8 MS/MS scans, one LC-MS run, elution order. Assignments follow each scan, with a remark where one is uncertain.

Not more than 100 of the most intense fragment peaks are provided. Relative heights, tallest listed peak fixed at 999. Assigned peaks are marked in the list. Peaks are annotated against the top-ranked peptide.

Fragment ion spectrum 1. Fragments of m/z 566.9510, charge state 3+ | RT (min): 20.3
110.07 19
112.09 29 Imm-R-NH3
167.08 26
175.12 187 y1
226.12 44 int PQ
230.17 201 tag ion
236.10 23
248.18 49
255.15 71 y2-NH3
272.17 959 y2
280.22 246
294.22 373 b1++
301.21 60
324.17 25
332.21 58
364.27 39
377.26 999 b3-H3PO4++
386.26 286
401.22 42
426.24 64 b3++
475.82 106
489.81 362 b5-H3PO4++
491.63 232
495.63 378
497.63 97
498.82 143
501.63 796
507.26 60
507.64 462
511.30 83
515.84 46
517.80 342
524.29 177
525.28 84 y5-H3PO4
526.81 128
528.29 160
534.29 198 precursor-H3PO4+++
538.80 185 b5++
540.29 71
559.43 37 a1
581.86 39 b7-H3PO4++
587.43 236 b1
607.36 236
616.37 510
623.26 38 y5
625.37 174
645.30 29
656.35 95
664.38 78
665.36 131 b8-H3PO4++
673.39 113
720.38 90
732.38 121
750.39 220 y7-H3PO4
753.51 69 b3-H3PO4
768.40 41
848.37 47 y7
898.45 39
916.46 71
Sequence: [+229.1629]-K[+229.1629]PS[+79.9663]PQPSS[+79.9663]PR
Estimated confidence: 0.98

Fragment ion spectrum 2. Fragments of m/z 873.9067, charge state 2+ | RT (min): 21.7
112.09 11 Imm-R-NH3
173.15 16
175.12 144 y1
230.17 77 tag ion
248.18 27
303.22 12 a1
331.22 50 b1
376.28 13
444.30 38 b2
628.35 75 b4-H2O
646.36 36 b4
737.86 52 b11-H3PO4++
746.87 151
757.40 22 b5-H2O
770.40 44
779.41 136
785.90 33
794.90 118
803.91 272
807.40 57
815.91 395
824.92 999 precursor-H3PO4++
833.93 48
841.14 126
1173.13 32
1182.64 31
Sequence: [+229.1629]-TLSDES[+79.9663]IC[+57.0215]SNRR
Estimated confidence: 0.45
Could also be: [+229.1629]-TLSDESIC[+57.0215]S[+79.9663]NRR (prob. 0.35); [+229.1629]-TLS[+79.9663]DESIC[+57.0215]SNRR (prob. 0.10)

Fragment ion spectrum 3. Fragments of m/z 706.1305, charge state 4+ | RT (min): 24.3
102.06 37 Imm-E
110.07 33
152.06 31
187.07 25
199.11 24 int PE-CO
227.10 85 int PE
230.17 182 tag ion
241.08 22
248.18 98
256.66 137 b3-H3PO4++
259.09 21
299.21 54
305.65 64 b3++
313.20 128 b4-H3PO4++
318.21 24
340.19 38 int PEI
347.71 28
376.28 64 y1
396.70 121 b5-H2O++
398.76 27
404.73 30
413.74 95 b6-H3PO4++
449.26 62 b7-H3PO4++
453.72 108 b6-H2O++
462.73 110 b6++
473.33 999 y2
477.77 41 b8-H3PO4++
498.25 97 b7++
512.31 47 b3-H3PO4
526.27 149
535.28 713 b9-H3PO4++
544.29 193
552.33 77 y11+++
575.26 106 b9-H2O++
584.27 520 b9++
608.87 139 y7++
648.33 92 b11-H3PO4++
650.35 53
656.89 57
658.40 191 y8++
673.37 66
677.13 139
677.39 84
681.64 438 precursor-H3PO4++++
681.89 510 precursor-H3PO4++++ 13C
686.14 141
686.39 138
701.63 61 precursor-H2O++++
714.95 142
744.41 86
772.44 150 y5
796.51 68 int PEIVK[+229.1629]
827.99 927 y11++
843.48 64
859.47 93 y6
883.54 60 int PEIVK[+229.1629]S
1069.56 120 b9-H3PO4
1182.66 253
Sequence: [+229.1629]-RGS[+79.9663]LSNAGDPEIVK[+229.1629]SPSDPK[+229.1629]
Estimated confidence: 0.99

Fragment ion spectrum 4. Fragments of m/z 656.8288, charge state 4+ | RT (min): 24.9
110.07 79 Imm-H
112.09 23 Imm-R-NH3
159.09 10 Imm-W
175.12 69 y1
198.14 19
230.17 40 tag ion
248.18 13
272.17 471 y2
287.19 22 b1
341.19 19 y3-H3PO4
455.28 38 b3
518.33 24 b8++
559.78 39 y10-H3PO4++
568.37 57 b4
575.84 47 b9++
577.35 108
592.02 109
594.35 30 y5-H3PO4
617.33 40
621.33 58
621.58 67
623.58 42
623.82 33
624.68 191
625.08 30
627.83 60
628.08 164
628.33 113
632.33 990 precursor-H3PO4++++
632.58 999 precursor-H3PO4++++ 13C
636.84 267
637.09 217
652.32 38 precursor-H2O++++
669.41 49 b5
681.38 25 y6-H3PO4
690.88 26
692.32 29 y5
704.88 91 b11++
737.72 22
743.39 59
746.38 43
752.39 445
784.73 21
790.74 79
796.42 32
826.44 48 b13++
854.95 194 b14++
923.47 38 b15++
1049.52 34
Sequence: [+229.1629]-GPALTPIRDEEWGGHSPRS[+79.9663]PR
Estimated confidence: 0.98

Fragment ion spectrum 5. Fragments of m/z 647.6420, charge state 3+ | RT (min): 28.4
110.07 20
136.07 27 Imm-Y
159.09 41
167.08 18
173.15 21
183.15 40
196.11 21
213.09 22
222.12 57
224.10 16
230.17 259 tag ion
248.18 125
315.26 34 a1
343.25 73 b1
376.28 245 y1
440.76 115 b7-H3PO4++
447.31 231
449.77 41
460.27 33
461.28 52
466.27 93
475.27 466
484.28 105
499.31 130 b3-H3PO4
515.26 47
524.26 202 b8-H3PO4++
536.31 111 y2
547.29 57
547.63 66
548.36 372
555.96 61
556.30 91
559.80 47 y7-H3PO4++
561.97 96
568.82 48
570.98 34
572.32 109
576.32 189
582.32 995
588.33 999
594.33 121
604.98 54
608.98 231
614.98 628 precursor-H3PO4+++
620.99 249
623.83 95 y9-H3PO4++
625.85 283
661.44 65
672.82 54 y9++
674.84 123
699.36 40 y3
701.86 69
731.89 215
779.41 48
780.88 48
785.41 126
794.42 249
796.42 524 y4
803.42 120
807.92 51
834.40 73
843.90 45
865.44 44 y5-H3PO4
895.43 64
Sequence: [+229.1629]-LSS[+79.9663]AGPRS[+79.9663]PYC[+57.0215]K[+229.1629]
Estimated confidence: 0.70
Could also be: [+229.1629]-LS[+79.9663]SAGPRS[+79.9663]PYC[+57.0215]K[+229.1629] (prob. 0.30)

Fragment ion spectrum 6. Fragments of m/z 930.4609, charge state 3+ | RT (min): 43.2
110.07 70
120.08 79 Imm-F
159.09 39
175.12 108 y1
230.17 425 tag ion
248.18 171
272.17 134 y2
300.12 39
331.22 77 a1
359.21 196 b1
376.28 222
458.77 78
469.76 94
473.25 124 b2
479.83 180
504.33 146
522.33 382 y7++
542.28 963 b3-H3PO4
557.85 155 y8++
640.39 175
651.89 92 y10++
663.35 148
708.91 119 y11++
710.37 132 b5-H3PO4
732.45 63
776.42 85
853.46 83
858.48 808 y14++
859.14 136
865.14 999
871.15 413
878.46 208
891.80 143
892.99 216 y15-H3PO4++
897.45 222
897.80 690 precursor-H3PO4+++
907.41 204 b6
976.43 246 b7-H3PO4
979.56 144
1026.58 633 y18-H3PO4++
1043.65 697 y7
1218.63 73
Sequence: [+229.1629]-ENS[+79.9663]PAVS[+79.9663]PTTNSTAPFGLK[+229.1629]PR
Estimated confidence: 0.98

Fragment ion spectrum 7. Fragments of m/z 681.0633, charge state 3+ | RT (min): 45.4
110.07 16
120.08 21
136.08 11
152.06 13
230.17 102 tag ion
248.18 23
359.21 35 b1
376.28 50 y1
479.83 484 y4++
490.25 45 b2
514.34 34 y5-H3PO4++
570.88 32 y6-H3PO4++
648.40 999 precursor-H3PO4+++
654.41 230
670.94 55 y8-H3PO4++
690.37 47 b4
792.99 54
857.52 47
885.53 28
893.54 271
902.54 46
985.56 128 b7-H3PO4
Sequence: [+229.1629]-EMISLLS[+79.9663]PQK[+229.1629]K[+229.1629]
Estimated confidence: 0.99

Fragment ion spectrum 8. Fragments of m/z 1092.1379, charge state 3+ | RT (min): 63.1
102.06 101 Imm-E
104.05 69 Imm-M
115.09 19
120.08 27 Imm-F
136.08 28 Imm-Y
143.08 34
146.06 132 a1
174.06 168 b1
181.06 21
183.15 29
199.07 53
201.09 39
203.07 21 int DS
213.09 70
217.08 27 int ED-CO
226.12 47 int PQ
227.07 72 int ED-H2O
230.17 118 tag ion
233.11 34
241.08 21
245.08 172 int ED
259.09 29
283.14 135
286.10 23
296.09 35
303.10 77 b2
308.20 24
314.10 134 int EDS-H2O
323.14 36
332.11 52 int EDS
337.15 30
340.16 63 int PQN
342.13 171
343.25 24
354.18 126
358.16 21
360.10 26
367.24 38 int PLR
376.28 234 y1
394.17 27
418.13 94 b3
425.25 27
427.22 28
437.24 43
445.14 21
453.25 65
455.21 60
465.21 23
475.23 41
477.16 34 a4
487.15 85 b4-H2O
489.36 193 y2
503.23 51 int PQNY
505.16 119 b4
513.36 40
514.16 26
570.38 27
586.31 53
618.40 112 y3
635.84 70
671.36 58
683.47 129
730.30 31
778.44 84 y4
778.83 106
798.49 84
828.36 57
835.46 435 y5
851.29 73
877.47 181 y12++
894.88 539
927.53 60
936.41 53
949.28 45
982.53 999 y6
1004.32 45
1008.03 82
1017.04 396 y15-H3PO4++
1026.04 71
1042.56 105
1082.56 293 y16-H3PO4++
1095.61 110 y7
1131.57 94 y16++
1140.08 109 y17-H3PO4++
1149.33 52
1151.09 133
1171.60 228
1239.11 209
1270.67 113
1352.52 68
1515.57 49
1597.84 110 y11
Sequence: [+42.0106]-MEDSMDM[+15.9949]DMS[+79.9663]PLRPQNYLFGC[+57.0215]ELK[+229.1629]
Estimated confidence: 0.60
Could also be: [+42.0106]-MEDSM[+15.9949]DMDMS[+79.9663]PLRPQNYLFGC[+57.0215]ELK[+229.1629] (prob. 0.40)

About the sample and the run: Material from Homo sapiens was analysed. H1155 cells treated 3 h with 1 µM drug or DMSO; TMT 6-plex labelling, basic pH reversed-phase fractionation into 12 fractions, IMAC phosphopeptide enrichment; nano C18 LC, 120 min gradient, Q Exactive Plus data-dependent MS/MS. The sample: strain: NCI-H1155; material: cells; health: lung cancer cell line; dose: 1 µM; time: 3 h; extract: IMAC phosphopeptide enrichment; tmt channels: DMSO vehicle, foretinib, cabozantinib (duplicates each). The digestion used trypsin.